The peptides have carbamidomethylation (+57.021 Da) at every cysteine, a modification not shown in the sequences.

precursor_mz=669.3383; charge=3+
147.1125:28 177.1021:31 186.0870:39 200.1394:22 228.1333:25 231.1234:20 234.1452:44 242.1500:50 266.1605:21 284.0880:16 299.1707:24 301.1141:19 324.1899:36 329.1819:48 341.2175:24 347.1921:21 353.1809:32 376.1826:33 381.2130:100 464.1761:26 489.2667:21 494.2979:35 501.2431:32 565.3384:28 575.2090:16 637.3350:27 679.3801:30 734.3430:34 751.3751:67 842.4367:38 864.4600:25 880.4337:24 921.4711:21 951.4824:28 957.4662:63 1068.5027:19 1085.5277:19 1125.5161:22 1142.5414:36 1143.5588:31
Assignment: KHEELNLGQDYNAIFSK
Reliability: high
Mods: none
Formula: C89H136N24O29
Calculated mass: 2004.9905 Da
Precursor mass error: +1.3 ppm
Share of listed intensity explained: 66%
Backbone bonds with an ion: 13 of 16
Neutral mass: 2004.993 Da
Residues the ladder does not order: K1-H2, E3-L5
What each peak is:
147.1125 28 y1+
177.1021 31 none
186.0870 39 GQ internal
200.1394 22 LN-CO internal
228.1333 25 LN internal
231.1234 20 none
234.1452 44 y2+
242.1500 50 none
266.1605 21 b2+
284.0880 16 none
299.1707 24 LGQ internal
301.1141 19 GQD internal
324.1899 36 none
329.1819 48 none
341.2175 24 LNL internal
347.1921 21 none
353.1809 32 none
376.1826 33 none
381.2130 100 y3+
464.1761 26 GQDY internal
489.2667 21 none
494.2979 35 y4+
501.2431 32 none
565.3384 28 y5+
575.2090 16 none
637.3350 27 b5+
679.3801 30 y6+
734.3430 34 b6-NH3+
751.3751 67 b6+
842.4367 38 y7+
864.4600 25 b7+
880.4337 24 none
921.4711 21 b8+
951.4824 28 none
957.4662 63 y8+
1068.5027 19 y9-NH3+
1085.5277 19 y9+
1125.5161 22 y10-NH3+
1142.5414 36 y10+
1143.5588 31 none

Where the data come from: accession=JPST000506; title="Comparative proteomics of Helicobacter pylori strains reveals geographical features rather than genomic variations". Sample conditions: organism: Helicobacter pylori. enzyme=trypsin.